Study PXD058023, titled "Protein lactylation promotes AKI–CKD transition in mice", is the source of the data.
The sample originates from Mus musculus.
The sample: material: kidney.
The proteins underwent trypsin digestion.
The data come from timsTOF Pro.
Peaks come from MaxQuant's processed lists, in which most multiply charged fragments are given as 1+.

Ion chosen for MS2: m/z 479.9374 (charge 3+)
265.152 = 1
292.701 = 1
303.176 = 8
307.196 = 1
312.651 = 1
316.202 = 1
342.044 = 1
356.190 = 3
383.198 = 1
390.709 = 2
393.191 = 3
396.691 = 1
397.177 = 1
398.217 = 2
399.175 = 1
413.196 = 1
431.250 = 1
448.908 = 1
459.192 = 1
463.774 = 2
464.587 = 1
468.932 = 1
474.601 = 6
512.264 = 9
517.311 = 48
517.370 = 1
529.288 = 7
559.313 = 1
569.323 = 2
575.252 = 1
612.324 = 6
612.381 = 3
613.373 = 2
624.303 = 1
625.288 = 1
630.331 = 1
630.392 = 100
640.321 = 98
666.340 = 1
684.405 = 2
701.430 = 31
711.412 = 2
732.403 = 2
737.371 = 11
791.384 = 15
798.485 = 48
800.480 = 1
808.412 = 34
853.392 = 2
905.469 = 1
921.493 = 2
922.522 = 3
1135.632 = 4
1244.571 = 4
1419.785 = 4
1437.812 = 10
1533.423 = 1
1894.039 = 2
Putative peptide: FHINQPALK[+86.0368]QR (90%)
PTMs: hydroxyisobutyrylation on K9 | Chemical formula: C65H104N20O17 | Error: +1.1 ppm | Cleavages seen: 7 of 10 | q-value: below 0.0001 | From protein: Outer mitochondrial transmembrane helix translocase (Atad1, Q9D5T0) | Position in protein: 255-265 | Precursor neutral mass: 1436.790 Da | Stretches of unproven order: F1-I3, Q10-R11
Fragment annotation: 303.18 -> y2, 356.19 -> INQ internal, 398.22 -> b3, 463.77 -> y7^2, 512.26 -> b4, 517.31 -> y3, 559.31 -> b9-18^2, 612.32 -> a5, 612.38 -> y4-18, 613.37 -> y4-17, 630.39 -> y4, 640.32 -> b5, 684.41 -> y5-17, 701.43 -> y5, 737.37 -> b6, 791.38 -> b7-17, 798.49 -> y6, 808.41 -> b7, 921.49 -> b8, 1135.63 -> b9